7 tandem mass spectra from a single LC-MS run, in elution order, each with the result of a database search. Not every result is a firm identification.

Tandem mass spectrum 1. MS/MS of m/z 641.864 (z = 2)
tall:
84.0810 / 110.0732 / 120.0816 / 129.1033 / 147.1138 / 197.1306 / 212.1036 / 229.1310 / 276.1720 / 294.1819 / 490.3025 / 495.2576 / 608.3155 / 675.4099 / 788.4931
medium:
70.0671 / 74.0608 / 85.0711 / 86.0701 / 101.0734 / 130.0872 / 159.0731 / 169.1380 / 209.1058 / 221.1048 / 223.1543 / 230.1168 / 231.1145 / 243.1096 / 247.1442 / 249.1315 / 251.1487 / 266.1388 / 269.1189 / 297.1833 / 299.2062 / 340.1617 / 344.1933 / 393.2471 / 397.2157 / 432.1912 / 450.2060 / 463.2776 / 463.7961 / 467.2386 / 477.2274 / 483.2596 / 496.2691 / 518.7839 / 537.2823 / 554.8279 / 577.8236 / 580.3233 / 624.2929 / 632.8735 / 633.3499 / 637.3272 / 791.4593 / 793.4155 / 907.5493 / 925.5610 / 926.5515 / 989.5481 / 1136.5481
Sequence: AGTQHLGKPVFK (very high)
Theoretical neutral mass: 1281.7194 Da
Species: Apis mellifera
Ions assigned:
70.0671  immonium P
74.0608  immonium T
84.0810  immonium K-NH3
101.0734  a2
110.0732  immonium H
120.0816  immonium F
129.1033  y1-H2O
130.0872  y1-NH3
147.1138  y1
159.0731  int. GT
197.1306  int. PV
212.1036  b3-H2O
223.1543  int. HL-CO
230.1168  b3
247.1442  int. VF
251.1487  int. HL
276.1720  y2-H2O
294.1819  y2
299.2062  int. LGK
340.1617  b4-H2O
344.1933  int. PVF
393.2471  y3
397.2157  b8(2+)
463.2776  y8(2+)
477.2274  b5-H2O
490.3025  y4
495.2576  b10(2+)
518.7839  y9-NH3(2+)
577.8236  y10(2+)
580.3233  a6
608.3155  b6
632.8735  p-H2O(2+)
633.3499  p-NH3(2+)
675.4099  y6
788.4931  y7
793.4155  b8
925.5610  y8
926.5515  y8+i
989.5481  b10

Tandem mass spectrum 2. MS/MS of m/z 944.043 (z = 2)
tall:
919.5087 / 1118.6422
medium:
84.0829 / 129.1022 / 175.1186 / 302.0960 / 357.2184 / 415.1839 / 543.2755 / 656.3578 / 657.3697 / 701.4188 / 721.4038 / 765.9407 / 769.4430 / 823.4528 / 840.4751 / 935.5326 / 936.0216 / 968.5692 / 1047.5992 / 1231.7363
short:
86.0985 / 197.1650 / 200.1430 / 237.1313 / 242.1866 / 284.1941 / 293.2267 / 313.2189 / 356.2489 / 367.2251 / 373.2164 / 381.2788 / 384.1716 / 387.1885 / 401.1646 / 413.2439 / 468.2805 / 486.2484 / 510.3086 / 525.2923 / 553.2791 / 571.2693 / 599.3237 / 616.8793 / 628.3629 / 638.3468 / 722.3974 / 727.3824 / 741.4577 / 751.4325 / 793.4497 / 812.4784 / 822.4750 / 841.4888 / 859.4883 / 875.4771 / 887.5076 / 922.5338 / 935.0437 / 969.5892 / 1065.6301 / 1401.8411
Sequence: LKDEGLIAKPTPNHVVR (very high)
Theoretical neutral mass: 1886.0738 Da
Species: Apis mellifera
Ions assigned:
84.0829  immonium K-NH3
86.0985  immonium L/I
175.1186  y1
200.1430  int. AK
237.1313  int. HV
242.1866  b2
284.1941  int. GLI
302.0960  int. DEG
313.2189  int. IAK
357.2184  b3
413.2439  int. EGLI
415.1839  int. DEGL
486.2484  b4
510.3086  y4
543.2755  b5
628.3629  a6
638.3468  b6-H2O
656.3578  b6
657.3697  b6+i
701.4188  y13(2+)
721.4038  y6
722.3974  y6+i
741.4577  a7
751.4325  b7-H2O
765.9407  y14(2+)
769.4430  b7
812.4784  a8
822.4750  y7
823.4528  y15(2+)
840.4751  b8
841.4888  b8+i
887.5076  y16(2+)
919.5087  y8
935.0437  p-H2O(2+)
935.5326  p-NH3(2+)
936.0216  p-NH3(2+)+i
968.5692  b9
1047.5992  y9
1065.6301  b10
1118.6422  y10
1231.7363  y11
1401.8411  y13

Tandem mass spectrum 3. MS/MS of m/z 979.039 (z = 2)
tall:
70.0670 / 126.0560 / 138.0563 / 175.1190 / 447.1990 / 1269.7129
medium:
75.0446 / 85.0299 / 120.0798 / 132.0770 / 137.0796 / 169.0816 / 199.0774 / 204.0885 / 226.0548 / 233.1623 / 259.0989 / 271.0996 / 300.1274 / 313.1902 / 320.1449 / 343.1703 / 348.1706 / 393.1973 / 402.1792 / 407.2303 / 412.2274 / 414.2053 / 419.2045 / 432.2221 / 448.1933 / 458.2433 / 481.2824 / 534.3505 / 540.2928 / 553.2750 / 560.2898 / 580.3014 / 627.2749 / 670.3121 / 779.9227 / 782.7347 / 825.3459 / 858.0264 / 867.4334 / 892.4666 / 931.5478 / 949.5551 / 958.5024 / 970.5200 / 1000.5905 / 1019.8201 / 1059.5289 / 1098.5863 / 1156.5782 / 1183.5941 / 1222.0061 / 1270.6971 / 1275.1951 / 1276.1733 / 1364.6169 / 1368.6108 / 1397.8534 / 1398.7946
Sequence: NQGFIKPGDAVIVVTGWR (moderate)
Ions assigned:
70.0670  immonium P
120.0798  immonium F
175.1190  y1
300.1274  b3
419.2045  a4
447.1990  b4
560.2898  b5
970.5200  p-NH3(2+)
1000.5905  y9
1098.5863  y10-NH3
1269.7129  y12
1270.6971  y12+i

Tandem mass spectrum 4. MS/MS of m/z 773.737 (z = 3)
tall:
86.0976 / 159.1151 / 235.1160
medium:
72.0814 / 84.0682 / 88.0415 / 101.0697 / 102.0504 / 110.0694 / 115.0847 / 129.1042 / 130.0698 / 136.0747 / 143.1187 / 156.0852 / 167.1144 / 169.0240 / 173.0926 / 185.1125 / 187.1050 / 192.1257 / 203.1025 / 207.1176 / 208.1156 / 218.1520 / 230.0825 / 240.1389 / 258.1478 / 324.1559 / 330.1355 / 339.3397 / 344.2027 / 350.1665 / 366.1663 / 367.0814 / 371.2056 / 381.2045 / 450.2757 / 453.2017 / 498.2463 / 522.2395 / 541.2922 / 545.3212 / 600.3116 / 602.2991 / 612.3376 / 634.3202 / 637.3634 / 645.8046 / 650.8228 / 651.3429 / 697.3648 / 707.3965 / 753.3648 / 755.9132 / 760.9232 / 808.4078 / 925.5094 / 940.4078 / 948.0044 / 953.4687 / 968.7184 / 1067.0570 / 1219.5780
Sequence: SVTTYEKPLPHISLADWYAK (high)
Theoretical neutral mass: 2318.1947 Da
Species: Apis mellifera
Ions assigned:
72.0814  immonium V
86.0976  immonium L/I
88.0415  immonium D
110.0694  immonium H
129.1042  y1-H2O
136.0747  immonium Y
159.1151  a2
187.1050  b2
218.1520  y2
366.1663  int. TTY
371.2056  b4-H2O
381.2045  y3
602.2991  y10(2+)
650.8228  y11(2+)
707.3965  y12(2+)
753.3648  y6
755.9132  y13(2+)
953.4687  y8
1067.0570  y18(2+)

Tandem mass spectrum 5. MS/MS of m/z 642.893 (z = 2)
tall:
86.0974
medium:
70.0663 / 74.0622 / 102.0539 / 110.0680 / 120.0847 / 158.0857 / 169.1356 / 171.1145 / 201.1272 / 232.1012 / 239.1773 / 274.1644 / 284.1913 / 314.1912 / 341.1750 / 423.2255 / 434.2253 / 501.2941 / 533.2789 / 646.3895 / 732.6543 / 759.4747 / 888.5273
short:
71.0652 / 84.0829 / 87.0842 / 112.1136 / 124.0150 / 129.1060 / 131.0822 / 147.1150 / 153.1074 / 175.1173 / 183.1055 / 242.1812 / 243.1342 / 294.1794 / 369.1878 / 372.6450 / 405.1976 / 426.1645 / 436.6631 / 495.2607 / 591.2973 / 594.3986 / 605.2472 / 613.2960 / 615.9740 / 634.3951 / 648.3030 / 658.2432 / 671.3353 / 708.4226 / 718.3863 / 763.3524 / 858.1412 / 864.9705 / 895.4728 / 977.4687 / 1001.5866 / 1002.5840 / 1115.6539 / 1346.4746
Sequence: IGILELIKEEK (very high)
Theoretical neutral mass: 1283.7701 Da
Species: Apis mellifera
Ions assigned:
84.0829  immonium K-NH3
86.0974  immonium L/I
102.0539  immonium E
129.1060  y1-H2O
147.1150  y1
153.1074  b2-H2O
171.1145  b2
284.1913  b3
405.1976  y3
501.2941  y8(2+)
533.2789  y4
634.3951  p-NH3(2+)
646.3895  y5
759.4747  y6
888.5273  y7
1001.5866  y8
1002.5840  y8+i

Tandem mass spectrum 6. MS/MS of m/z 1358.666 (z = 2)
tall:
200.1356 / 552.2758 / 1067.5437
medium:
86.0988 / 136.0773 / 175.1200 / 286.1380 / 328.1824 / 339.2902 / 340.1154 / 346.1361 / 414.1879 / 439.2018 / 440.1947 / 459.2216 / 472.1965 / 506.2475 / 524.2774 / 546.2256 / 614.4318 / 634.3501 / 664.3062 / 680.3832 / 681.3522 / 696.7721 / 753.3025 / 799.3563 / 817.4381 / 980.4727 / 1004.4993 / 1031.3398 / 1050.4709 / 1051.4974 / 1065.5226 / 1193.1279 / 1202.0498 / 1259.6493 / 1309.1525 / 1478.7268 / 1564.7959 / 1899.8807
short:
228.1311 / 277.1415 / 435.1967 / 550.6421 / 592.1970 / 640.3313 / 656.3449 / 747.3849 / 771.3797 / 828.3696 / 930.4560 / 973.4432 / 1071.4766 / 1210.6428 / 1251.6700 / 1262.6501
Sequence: (-17.03)-QGGVNIEDIAATSPEAISYTPIDIMK (high)
Theoretical neutral mass: 2715.3313 Da
Species: Apis mellifera
Ions assigned:
86.0988  immonium L/I
136.0773  immonium Y
286.1380  int. TSP
439.2018  b5
472.1965  int. NIED
506.2475  y4
524.2774  a6
552.2758  b6
664.3062  b7-NH3
817.4381  y7
980.4727  b10
1051.4974  b11
1067.5437  y9
1251.6700  y11
1564.7959  y14
1899.8807  b19

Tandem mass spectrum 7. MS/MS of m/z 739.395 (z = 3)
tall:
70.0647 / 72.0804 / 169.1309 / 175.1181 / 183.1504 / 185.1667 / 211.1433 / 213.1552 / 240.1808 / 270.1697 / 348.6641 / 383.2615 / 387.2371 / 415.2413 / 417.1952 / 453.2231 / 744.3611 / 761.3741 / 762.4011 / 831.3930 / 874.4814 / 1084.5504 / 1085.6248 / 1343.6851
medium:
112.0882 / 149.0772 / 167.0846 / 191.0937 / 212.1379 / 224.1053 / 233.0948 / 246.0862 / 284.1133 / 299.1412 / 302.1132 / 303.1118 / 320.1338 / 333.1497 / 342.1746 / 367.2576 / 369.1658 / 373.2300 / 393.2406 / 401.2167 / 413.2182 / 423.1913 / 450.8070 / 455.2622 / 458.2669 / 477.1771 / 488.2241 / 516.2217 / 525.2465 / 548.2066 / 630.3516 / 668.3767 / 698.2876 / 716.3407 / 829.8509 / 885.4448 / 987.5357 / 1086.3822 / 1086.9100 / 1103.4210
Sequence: VLMAVPSMTMAPIIMNVIER (high)
Theoretical neutral mass: 2215.1601 Da
Species: Apis mellifera
Ions assigned:
70.0647  immonium P
72.0804  immonium V
112.0882  immonium R-NH3
175.1181  y1
185.1667  a2
213.1552  b2
387.2371  a4
413.2182  int. MAPI
415.2413  b4
455.2622  int. PIIM
630.3516  y5
668.3767  int. PIIMNV
744.3611  y6-NH3
761.3741  y6
874.4814  y7
987.5357  y8

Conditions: The sample was taken from Apis mellifera. Experimental condition: material: sperm; time: adult male, 2-3 weeks after emergence; method: MudPIT, strong cation exchange then C18, Agilent QTOF. For digestion, trypsin was used.